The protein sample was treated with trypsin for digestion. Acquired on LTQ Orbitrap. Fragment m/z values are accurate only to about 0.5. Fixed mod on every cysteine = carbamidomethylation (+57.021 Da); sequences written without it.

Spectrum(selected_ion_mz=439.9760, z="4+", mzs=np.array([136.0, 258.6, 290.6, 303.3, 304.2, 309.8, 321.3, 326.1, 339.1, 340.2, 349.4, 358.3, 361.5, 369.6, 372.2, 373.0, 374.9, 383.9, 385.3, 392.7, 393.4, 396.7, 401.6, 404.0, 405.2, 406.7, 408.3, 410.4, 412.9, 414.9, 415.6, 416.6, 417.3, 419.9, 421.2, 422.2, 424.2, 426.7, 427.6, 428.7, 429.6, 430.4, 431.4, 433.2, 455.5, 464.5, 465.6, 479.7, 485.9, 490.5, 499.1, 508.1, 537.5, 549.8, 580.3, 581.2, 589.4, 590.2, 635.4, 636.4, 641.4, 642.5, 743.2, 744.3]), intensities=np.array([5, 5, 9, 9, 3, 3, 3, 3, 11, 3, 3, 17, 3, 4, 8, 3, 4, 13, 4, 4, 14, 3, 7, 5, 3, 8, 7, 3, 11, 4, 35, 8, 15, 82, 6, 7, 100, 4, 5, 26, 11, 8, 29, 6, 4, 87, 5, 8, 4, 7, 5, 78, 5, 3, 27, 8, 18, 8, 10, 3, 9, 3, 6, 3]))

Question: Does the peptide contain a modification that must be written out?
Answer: Affirmative: oxidation on M1 and oxidation on M4.

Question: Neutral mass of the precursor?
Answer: 1755.875 Da, calculated as (m/z − 1.00728) × 4.

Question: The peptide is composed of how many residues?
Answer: 15 amino acid residues.

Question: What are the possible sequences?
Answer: M[Oxidation]REM[Oxidation]YSASKPLKGAR
Assignment confidence: firm, 99%

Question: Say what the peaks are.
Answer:
136.0 immonium Y
290.6 b4++
303.3 y3+
339.1 y10+++
385.3 y7++
393.4 y11+++
415.6 b6++
419.9 y8-H2O++
428.7 y8++
431.4 y4+
433.2 b3+
464.5 y9++
508.1 y10++
580.3 b4+
581.2 b4+ isotope
589.4 y11++
641.4 y6+
642.5 y6+ isotope
743.2 b5+
744.3 b5+ isotope

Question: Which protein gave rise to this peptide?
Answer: Adenosylhomocysteinase (Ahcy, P50247), residues 35 to 49; number of other genes with the same peptide: 2.

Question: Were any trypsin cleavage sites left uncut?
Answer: After R2 and K12; 2 in total.

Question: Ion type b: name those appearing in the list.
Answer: b3, b4, b5 and b6.